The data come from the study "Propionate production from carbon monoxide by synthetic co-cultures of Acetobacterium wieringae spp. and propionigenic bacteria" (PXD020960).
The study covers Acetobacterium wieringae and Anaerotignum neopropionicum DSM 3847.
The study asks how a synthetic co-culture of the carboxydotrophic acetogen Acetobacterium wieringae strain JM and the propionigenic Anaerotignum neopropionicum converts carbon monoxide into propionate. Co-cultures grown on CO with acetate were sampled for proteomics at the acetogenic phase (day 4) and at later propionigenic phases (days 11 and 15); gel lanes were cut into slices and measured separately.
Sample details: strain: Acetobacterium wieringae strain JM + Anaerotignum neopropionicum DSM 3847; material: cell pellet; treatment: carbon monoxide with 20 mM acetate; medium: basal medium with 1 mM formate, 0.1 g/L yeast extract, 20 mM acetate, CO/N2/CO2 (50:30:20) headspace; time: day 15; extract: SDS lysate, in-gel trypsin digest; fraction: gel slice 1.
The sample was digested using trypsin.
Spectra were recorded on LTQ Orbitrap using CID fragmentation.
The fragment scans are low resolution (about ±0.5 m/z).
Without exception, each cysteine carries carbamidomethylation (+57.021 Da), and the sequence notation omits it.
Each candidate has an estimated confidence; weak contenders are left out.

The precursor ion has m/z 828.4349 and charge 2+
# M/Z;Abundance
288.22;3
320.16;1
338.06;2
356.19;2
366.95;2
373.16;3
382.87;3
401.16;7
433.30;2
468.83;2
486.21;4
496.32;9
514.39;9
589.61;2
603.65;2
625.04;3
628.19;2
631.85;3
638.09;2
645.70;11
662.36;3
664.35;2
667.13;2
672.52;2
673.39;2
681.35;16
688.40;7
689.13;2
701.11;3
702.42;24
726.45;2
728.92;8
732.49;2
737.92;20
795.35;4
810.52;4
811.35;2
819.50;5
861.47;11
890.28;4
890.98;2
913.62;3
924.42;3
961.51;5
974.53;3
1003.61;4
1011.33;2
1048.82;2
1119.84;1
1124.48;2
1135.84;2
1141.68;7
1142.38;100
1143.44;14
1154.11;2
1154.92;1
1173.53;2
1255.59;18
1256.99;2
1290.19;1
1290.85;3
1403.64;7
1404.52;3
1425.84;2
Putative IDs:
1. TEGIIPAIESAHAIAY - confident
Chemical formula: C75H118N18O24; Intensity explained: 69%; Bond coverage: 10 of 15; Measured neutral mass: 1654.855 Da; Peptide ends: one end was not made by the enzyme; Order not fixed by the main ion series: T1-E2, P6-A7, S10-A13
Fragment ions:
732.49: y_7+
861.47: y_8+
974.53: y_9+
1142.38: y_11+
1255.59: y_12+
1425.84: y_14+
288.22: b_3+
401.16: b_4+
514.39: b_5+
795.35: b_8+
924.42: b_9+
1290.85: b_13+
645.70: b_13++
1403.64: b_14+
702.42: b_14++
737.92: b_15++
496.32: b_5-H2O+
373.16: a_4+
486.21: a_5+
819.50: p-H2O++
1143.44: y_11+ isotope
1404.52: b_14+ isotope